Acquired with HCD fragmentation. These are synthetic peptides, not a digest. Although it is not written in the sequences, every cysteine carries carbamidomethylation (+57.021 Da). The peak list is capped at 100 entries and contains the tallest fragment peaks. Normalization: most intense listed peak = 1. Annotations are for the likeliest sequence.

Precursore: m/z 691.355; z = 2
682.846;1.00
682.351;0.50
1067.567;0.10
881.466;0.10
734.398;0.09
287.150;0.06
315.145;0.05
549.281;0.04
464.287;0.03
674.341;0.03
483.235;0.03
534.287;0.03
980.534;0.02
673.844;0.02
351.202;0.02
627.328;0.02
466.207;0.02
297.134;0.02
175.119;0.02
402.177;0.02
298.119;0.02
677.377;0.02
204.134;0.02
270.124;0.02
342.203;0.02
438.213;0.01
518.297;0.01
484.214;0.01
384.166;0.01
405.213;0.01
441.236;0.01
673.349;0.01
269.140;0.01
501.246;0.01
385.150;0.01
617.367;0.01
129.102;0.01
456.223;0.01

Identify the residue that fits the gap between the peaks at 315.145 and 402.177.
A difference of 87.032 is observed; it matches serine (S), residue mass 87.032.

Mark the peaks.
- 175.119: y1
- 549.281: y4
- 677.377: y5
- 734.398: y6
- 881.466: y7
- 441.236: y7^2
- 980.534: y8
- 1067.567: y9
- 534.287: y9^2
- 627.328: y10^2
- 315.145: b2
- 402.177: b3
- 501.246: b4
- 297.134: b2-H2O
- 298.119: b2-NH3
- 384.166: b3-H2O
- 385.150: b3-NH3
- 483.235: b4-H2O
- 484.214: b4-NH3
- 287.150: a2
- 682.351: precursor-H2O^2
- 682.846: precursor-NH3^2

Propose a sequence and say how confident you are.
QWSVFGKTLCR (prob. 0.99)

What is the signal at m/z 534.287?
m/z 534.287, ion y9^2, the last 9 residues (SVFGKTLCR), charge 2+.

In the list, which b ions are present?
b2, b3 and b4.

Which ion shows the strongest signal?
You are looking at precursor-NH3^2 at m/z 682.846, which corresponds to the whole peptide after loss of ammonia.